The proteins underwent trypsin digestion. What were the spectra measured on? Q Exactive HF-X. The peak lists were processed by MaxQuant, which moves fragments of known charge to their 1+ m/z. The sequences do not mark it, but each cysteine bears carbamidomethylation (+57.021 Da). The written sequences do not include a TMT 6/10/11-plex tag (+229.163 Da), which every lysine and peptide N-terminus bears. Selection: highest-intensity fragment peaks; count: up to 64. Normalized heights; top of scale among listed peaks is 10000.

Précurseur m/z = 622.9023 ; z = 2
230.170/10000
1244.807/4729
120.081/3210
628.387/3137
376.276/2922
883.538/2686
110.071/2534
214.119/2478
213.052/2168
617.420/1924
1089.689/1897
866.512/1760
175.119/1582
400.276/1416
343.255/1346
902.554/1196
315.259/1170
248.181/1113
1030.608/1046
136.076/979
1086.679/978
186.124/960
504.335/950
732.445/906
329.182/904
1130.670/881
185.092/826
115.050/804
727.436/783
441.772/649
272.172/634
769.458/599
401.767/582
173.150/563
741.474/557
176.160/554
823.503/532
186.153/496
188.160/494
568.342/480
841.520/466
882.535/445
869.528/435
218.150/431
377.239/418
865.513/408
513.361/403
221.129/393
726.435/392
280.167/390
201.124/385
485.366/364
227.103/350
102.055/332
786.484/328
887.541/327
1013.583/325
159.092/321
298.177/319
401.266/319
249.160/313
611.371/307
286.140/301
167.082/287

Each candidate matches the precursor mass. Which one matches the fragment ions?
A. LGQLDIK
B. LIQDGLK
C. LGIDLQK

C fits best.

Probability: 0.99
Assignments:
- 376.276: y1+
- 504.335: y2+
- 617.420: y3+
- 732.445: y4+
- 902.554: y6+
- 343.255: b1+
- 400.276: b2+
- 513.361: b3+
- 628.387: b4+
- 741.474: b5+
- 869.528: b6+
- 315.259: a1+
- 485.366: a3+
- 1244.807: prec+
- 286.140: internal-GID
- 230.170: cleaved tag